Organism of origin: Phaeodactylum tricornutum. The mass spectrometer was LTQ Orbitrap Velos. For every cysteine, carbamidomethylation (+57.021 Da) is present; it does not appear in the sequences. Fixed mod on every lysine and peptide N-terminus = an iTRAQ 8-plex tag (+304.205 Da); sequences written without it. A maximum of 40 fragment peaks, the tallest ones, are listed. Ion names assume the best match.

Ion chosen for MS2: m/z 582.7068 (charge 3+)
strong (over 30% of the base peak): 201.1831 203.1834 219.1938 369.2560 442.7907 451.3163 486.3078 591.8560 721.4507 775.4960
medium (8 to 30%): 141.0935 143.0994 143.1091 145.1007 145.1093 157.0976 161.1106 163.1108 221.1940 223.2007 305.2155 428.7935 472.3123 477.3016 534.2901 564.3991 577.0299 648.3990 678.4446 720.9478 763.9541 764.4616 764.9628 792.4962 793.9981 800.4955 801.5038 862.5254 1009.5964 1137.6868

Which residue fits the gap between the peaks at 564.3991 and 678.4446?
The match is asparagine (N): gap 114.0455, residue mass 114.0429.

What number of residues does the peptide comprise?
It contains 7 residues.

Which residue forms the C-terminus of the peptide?
The residue is lysine (K).

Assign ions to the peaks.
451.3163 [y1 +K], 564.3991 [y2 +I], 678.4446 [y3 +N], 775.4960 [y4 +P], 862.5254 [y5 +S], 1009.5964 [y6 +F], 369.2560 [b1(2+) +K], 442.7907 [b2(2+) +F], 486.3078 [b3(2+) +S], 591.8560 [b5(2+) +PN], 648.3990 [b6(2+) +I], 477.3016 [b3-H2O(2+)], 577.0299 [parent-NH3(3+)], 305.2155 [intact tag]

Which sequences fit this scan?
  KFSPNIK - 0.99

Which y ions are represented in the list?
y1, y2, y3, y4, y5 and y6.

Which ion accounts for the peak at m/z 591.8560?
The peak at m/z 591.8560 is b5(2+): the first 5 residues (KFSPN), charge 2+.